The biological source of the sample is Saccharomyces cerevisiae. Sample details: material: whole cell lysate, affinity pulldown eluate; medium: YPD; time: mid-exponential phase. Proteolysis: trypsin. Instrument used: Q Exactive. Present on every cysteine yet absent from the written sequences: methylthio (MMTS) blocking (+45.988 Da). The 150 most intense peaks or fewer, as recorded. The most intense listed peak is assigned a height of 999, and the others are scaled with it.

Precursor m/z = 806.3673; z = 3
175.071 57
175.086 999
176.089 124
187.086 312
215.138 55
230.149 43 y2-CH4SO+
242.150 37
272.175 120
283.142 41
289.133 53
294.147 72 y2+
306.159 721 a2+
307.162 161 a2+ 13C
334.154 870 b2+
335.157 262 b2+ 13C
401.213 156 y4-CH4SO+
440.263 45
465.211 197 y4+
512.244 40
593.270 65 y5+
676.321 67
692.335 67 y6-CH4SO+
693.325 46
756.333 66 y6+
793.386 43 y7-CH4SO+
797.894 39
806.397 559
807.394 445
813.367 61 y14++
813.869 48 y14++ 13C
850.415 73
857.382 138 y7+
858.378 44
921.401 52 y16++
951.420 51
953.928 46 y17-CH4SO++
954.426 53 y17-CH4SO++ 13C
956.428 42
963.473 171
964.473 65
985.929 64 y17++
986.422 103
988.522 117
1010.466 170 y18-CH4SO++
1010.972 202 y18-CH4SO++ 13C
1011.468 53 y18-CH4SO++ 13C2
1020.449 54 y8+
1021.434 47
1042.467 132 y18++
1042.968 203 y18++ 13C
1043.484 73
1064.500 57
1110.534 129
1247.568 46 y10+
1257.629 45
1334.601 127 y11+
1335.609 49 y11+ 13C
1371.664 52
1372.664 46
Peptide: FWIESEGPHSNLYTYQGNM(+15.99)K
Confidence: 99%
Chemical formula: C109H153N27O34S
Error: +0.3 ppm
Intensity explained: 50%
Residues whose order the peaks leave open: F1-W2, S5-E6, G7-H9, N11-L12, G17-N18, M19-K20